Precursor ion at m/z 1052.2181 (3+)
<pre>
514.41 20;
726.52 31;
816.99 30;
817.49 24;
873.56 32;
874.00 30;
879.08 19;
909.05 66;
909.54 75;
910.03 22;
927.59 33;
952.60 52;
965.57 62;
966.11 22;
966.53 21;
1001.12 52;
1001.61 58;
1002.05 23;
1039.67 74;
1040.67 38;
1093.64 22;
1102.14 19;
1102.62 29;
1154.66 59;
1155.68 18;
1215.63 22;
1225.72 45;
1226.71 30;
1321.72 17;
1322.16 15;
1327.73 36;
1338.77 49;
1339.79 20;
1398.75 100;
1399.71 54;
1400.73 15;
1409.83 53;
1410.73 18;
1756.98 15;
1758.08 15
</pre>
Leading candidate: RGGDLAELDEASIAPHLALADSPEPDLLIR
Confidence: 90%
Mass error: +0.6 ppm
Share of listed intensity explained: 72%
Bonds covered: 12 of 29
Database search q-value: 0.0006
From protein: Isoprenyl transferase (BAE27_13510, A0A1E7Z0S0)
Residues: 158-187
Observed mass: 3153.632 Da
Stretches of unproven order: R1-D9, E10-I13, P15-H16, P23-E24, P25-D26, L27-R30
Ion assignments:
<pre>
514.41 20 [y4];
726.52 31 [y6];
816.99 30 [b16++];
817.49 24 [none];
873.56 32 [b17++];
874.00 30 [none];
879.08 19 [y16++];
909.05 66 [b18++];
909.54 75 [none];
910.03 22 [none];
927.59 33 [b9];
952.60 52 [y8];
965.57 62 [b19++];
966.11 22 [none];
966.53 21 [none];
1001.12 52 [b20++];
1001.61 58 [none];
1002.05 23 [none];
1039.67 74 [y9];
1040.67 38 [y9 iso1];
1093.64 22 [none];
1102.14 19 [b22++];
1102.62 29 [none];
1154.66 59 [y10];
1155.68 18 [y10 iso1];
1215.63 22 [none];
1225.72 45 [y11];
1226.71 30 [y11 iso1];
1321.72 17 [none];
1322.16 15 [none];
1327.73 36 [b13];
1338.77 49 [y12];
1339.79 20 [y12 iso1];
1398.75 100 [b14];
1399.71 54 [b14 iso1];
1400.73 15 [none];
1409.83 53 [y13];
1410.73 18 [y13 iso1];
1756.98 15 [y16];
1758.08 15 [y16 iso1]
</pre>

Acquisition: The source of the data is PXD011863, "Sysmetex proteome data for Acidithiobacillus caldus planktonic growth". Material from Acidithiobacillus caldus was analysed. Recorded for this sample: material: planktonic cells. Digested with trypsin. Instrument = LTQ Orbitrap Elite. Expect fragment mass errors of up to 0.5 m/z.